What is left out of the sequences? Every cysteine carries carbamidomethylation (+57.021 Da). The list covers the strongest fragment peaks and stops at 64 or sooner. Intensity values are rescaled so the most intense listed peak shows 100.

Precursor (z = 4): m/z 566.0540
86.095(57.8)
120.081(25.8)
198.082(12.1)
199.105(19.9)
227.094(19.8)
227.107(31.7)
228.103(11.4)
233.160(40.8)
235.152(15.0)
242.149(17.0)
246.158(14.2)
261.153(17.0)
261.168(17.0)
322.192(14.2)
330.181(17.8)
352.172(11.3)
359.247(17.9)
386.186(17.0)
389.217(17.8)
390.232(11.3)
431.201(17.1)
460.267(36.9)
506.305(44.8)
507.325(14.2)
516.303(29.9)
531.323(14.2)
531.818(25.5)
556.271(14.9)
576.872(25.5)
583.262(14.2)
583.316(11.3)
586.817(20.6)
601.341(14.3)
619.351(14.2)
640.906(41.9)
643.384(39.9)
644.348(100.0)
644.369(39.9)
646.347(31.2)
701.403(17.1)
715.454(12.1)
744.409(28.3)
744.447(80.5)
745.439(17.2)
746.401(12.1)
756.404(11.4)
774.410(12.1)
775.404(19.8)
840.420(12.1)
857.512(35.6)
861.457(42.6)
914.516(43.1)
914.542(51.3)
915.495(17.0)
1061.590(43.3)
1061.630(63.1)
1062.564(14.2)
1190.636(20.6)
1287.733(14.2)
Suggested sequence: FIQAWQSLPEFGITHFIAR
Certainty: 99%
Formula: C109H157N27O26 | Monoisotopic mass: 2260.1793 Da | Cleavages seen: 12 of 18 | Source protein: Fermitin family homolog 2 (FERMT2, Q96AC1) | Residues: 558-576 | Order not shown by the fragments: F1-Q3, A4-W5, Q6-L8, A18-R19
Assigned peaks: y(11)^2 (644.348), immonium L/I (86.095), y(4) (506.305), y(9) (1061.590), y(8) (914.516), y(7) (857.512), b(5) (646.347), y(6) (744.409), immonium F (120.081), y(10)-H2O^2 (586.817), y(10) (1190.636), y(3) (359.247), b(3) (389.217), int QAW (386.186), y(5)^2 (322.192), y(2) (246.158)

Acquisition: Origin (species): Homo sapiens. Raw data were re-searched with three search engines and a combined score under target-decoy FDR control. Runs are repeated analyses of the same fibroblast line, with no experimental groups. Protease used: trypsin. The spectra were recorded on TripleTOF 5600.